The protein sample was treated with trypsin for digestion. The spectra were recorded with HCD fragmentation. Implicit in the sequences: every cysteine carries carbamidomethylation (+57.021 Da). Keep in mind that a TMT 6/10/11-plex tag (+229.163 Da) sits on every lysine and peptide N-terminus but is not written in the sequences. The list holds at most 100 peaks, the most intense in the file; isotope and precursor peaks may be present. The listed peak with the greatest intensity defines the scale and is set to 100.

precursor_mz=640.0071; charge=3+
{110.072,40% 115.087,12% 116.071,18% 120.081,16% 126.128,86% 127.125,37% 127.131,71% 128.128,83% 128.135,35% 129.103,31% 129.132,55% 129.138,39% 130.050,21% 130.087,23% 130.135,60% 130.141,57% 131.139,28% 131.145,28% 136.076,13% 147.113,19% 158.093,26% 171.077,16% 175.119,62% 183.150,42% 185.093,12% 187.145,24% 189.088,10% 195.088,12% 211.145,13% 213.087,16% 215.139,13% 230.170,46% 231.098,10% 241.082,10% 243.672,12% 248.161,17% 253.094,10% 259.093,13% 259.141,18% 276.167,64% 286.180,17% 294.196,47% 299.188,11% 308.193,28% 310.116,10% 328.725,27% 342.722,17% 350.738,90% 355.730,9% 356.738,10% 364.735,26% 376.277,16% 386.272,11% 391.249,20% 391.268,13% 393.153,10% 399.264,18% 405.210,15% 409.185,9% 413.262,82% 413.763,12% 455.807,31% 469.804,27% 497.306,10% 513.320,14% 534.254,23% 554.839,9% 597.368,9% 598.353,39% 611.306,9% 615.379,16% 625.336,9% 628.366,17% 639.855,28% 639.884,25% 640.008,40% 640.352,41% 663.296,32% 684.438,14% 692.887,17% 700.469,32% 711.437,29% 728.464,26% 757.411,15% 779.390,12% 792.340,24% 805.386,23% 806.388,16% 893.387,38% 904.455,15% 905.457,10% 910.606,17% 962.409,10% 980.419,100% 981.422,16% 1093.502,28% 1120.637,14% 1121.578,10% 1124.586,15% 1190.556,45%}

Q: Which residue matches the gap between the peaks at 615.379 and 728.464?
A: Observed 113.085, residue mass 113.084, matched to leucine or isoleucine (L/I).

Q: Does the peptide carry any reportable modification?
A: Nope.

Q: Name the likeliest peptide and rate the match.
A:
1. RQTLPISTEEEETR | confident

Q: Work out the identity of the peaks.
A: 175.119 y1 | 276.167 y2 | 405.210 y3 | 534.254 y4 | 663.296 y5 | 792.340 y6 | 893.387 y7 | 980.419 y8 | 1093.502 y9 | 1190.556 y10 | 386.272 b1 | 615.379 b3 | 308.193 b3++ | 728.464 b4 | 364.735 b4++ | 413.262 b5++ | 469.804 b6++ | 513.320 b7++ | 628.366 b9++ | 692.887 b10++ | 757.411 b11++ | 158.093 y1-NH3 | 259.141 y2-NH3 | 962.409 y8-H2O | 497.306 b2-NH3 | 597.368 b3-H2O | 598.353 b3-NH3 | 299.188 b3-H2O++ | 711.437 b4-NH3 | 355.730 b4-H2O++ | 554.839 b8-H2O++ | 700.469 a4 | 640.008 prec+++ | 171.077 ST-H2O internal | 183.150 LP-CO internal | 187.145 TL-CO internal | 189.088 ST internal | 211.145 LP internal | 213.087 TE-H2O internal | 215.139 TL internal | 231.098 TE internal | 241.082 EE-H2O internal | 259.093 EE internal | 230.170 whole tag | 126.128 reporter | 127.125 reporter | 127.131 reporter | 128.128 reporter | 128.135 reporter | 129.132 reporter | 129.138 reporter | 130.135 reporter | 130.141 reporter | 131.139 reporter | 131.145 reporter | 413.763 b5++ isotope | 981.422 y8 isotope

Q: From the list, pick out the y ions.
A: y1, y2, y3, y4, y5, y6, y7, y8, y9 and y10.